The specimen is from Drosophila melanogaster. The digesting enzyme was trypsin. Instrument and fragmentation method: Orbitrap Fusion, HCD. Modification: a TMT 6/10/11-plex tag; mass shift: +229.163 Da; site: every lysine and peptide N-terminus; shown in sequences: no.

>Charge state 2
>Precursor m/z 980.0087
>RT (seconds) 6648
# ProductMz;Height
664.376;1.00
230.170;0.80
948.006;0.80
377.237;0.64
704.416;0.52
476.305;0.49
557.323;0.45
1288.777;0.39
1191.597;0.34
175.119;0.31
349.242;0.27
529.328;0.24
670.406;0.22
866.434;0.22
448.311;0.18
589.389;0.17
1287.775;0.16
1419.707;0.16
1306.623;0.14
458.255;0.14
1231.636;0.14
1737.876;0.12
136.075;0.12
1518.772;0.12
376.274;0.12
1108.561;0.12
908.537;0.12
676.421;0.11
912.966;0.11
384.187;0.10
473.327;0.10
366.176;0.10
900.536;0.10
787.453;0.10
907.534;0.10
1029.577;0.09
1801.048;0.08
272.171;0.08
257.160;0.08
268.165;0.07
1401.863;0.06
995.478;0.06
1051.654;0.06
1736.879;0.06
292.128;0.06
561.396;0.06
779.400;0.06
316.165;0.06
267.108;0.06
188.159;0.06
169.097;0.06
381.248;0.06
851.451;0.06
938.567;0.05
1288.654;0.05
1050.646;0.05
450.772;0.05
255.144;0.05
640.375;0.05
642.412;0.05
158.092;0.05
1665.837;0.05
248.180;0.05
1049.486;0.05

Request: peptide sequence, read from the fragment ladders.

The precursor is at m/z 980.0087, its charge is 2+, and its neutral mass is 1958.003 Da.

y ladder (C-terminus first), start = water + proton (19.018):
y1 175.119: +156.101 = R
y ion 664.376: +489.257 = an unassigned stretch
y ion 779.400: +115.024 = D
y ion 866.434: +87.034 = S
y ion 995.478: +129.044 = E
y ion 1108.561: +113.083 = L/I
MH+ exceeds the last y ion by 850.45, corresponding to an unassigned stretch

From the N-terminus, the b series, with one proton (1.007) as its origin:
b1 377.237: +376.230 = F with the terminal +229.16
b2 476.305: +99.068 = V
b3 589.389: +113.084 = L/I
b4 704.416: +115.027 = D
b5 851.451: +147.035 = M(+15.99)

So far the sequence reads FVLDM[Oxidation]LESD{489.257}R, with masses in place of the unread parts. Read L as L or I.

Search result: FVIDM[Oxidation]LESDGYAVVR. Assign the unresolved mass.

Gap 489.257 -> GYAVV (489.259)
Whole peptide: calculated 1958.002 Da, measured 1958.003.

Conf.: 0.99
Explained peaks: 664.38: y6+, 230.17: whole tag, 948.01: p-CH4SO++, 377.24: b1+, 704.42: b4+, 476.31: b2+, 1191.60: y11-CH4SO+, 175.12: y1+, 349.24: a1+, 866.43: y8+, 448.31: a2+, 589.39: b3+, 1419.71: y13-CH4SO+, 1306.62: y12-CH4SO+, 1231.64: b9-CH4SO+, 136.08: imm. Y, 1518.77: y14-CH4SO+, 1108.56: y10+, 676.42: a4+, 900.54: b6-CH4SO+, 787.45: b5-CH4SO+, 1029.58: b7-CH4SO+, 257.16: y2-NH3+, 995.48: y9+, 292.13: int GYA, 561.40: a3+, 779.40: y7+, 851.45: b5+, 1288.65: b10-CH4SO+, 158.09: y1-NH3+